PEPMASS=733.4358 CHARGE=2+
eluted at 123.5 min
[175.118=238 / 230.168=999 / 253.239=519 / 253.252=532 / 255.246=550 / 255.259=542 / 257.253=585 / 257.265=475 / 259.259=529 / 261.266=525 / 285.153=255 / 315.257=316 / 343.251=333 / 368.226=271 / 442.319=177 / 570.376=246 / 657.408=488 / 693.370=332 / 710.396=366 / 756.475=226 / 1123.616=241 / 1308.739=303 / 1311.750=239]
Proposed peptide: (+229.16)-IVQSVPPMPIR (confidence 99%)
Chemical formula: C64[13C]4H117N16[15N]O16S; Calculated mass: 1464.8689 Da; Precursor mass error: -8.1 ppm; Intensity explained: 46%; Bonds covered: 6 of 10; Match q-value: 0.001; Protein match: Uncharacterized protein (MGAL_10B008643, A0A8B6CSX2); Observed mass: 1464.857 Da
Matched peaks: y1 175.12; y6 710.40; y10 1123.62; b1 343.25; b2 442.32; b3 570.38; b4 657.41; b5 756.48; y3-NH3 368.23; y6-NH3 693.37; a1 315.26; whole tag 230.17

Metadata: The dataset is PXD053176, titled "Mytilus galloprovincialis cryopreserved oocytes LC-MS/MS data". Organism of origin: Mytilus galloprovincialis. Cleavage enzyme: trypsin. Acquisition instrument: LTQ Orbitrap Elite.